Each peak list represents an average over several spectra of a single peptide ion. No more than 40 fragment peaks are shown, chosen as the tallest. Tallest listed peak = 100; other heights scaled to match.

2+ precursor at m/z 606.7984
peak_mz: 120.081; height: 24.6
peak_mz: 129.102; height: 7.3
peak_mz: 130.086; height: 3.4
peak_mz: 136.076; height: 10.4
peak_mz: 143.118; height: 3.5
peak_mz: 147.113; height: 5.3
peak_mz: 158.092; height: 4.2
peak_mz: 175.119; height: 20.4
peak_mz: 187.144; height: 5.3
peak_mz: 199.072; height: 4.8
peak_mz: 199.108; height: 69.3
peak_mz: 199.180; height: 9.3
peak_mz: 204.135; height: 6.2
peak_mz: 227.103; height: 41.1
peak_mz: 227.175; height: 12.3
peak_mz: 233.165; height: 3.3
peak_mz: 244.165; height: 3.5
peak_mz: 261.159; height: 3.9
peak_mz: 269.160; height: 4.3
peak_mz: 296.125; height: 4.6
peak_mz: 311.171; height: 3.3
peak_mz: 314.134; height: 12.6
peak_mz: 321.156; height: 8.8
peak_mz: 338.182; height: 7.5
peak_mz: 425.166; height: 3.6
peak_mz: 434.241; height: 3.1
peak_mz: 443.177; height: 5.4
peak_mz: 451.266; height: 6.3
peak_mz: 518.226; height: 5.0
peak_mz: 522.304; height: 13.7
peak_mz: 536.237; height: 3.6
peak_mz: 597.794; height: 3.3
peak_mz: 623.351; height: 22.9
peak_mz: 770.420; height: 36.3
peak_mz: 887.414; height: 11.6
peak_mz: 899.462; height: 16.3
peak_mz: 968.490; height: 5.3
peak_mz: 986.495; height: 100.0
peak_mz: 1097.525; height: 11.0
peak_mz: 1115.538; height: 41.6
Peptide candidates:
  PESEFTAIYR [0.99]
Formula: C55H81N13O18
Monoisotopic mass: 1211.5823 Da
Bonds covered: 9 of 9
Species: Escherichia coli
Residues the ladder does not order: none
Assignments:
peak_mz: 120.081; height: 24.6; assignment: Imm-F
peak_mz: 129.102; height: 7.3; assignment: ?
peak_mz: 130.086; height: 3.4; assignment: ?
peak_mz: 136.076; height: 10.4; assignment: Imm-Y
peak_mz: 143.118; height: 3.5; assignment: ?
peak_mz: 147.113; height: 5.3; assignment: ?
peak_mz: 158.092; height: 4.2; assignment: y1-NH3
peak_mz: 175.119; height: 20.4; assignment: y1
peak_mz: 187.144; height: 5.3; assignment: ?
peak_mz: 199.072; height: 4.8; assignment: ?
peak_mz: 199.108; height: 69.3; assignment: a2
peak_mz: 199.180; height: 9.3; assignment: ?
peak_mz: 204.135; height: 6.2; assignment: ?
peak_mz: 227.103; height: 41.1; assignment: b2
peak_mz: 227.175; height: 12.3; assignment: ?
peak_mz: 233.165; height: 3.3; assignment: ?
peak_mz: 244.165; height: 3.5; assignment: ?
peak_mz: 261.159; height: 3.9; assignment: ?
peak_mz: 269.160; height: 4.3; assignment: ?
peak_mz: 296.125; height: 4.6; assignment: b3-H2O
peak_mz: 311.171; height: 3.3; assignment: ?
peak_mz: 314.134; height: 12.6; assignment: b3
peak_mz: 321.156; height: 8.8; assignment: y2-NH3
peak_mz: 338.182; height: 7.5; assignment: y2
peak_mz: 425.166; height: 3.6; assignment: b4-H2O
peak_mz: 434.241; height: 3.1; assignment: y3-NH3
peak_mz: 443.177; height: 5.4; assignment: b4
peak_mz: 451.266; height: 6.3; assignment: y3
peak_mz: 518.226; height: 5.0; assignment: ?
peak_mz: 522.304; height: 13.7; assignment: y4
peak_mz: 536.237; height: 3.6; assignment: ?
peak_mz: 597.794; height: 3.3; assignment: precursor-H2O++
peak_mz: 623.351; height: 22.9; assignment: y5
peak_mz: 770.420; height: 36.3; assignment: y6
peak_mz: 887.414; height: 11.6; assignment: ?
peak_mz: 899.462; height: 16.3; assignment: y7
peak_mz: 968.490; height: 5.3; assignment: y8-H2O
peak_mz: 986.495; height: 100.0; assignment: y8
peak_mz: 1097.525; height: 11.0; assignment: y9-H2O
peak_mz: 1115.538; height: 41.6; assignment: y9

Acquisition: Sample organism: Escherichia coli. Frag. method: HCD.